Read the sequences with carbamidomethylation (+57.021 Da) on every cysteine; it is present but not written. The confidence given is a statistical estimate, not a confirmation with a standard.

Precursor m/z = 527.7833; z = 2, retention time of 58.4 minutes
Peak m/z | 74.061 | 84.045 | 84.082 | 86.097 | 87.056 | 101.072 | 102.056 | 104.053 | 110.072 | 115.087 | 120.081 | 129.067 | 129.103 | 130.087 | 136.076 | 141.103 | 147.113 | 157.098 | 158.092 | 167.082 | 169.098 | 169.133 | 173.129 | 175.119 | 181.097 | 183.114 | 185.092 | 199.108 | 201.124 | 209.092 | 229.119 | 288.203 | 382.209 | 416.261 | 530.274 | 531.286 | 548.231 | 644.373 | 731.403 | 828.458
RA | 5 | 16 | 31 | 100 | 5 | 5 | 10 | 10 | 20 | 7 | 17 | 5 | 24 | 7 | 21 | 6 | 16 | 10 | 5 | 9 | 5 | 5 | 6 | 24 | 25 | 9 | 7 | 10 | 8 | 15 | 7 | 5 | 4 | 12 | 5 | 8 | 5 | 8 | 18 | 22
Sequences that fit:
1. EPPSLDQLR | 0.99
Monoisotopic mass: 1053.5455 Da; Backbone bonds with an ion: 7 of 8; Species: Homo sapiens; Measured neutral mass: 1053.552 Da; Stretches of unproven order: E1-P2
Peaks accounted for: {"175.12": "y1", "288.20": "y2", "416.26": "y3", "531.29": "y4", "644.37": "y5", "731.40": "y6", "828.46": "y7", "158.09": "y1-NH3", "209.09": "b2-H2O", "102.06": "a1", "199.11": "a2", "157.10": "internal PS-CO", "167.08": "internal PS-H2O", "173.13": "internal SL-CO", "183.11": "internal SL-H2O", "185.09": "internal PS", "201.12": "internal SL", "229.12": "internal LD", "84.05": "imm. E-H2O", "86.10": "imm. L/I", "101.07": "imm. Q"}

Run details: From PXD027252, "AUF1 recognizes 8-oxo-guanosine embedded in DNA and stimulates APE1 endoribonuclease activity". The sample analysed here came from Homo sapiens. Sample conditions: treatment: bait: dsDNA with 8-oxo-riboG. Peptides were produced with trypsin as the protease. Note that the data were acquired on Q Exactive with HCD fragmentation.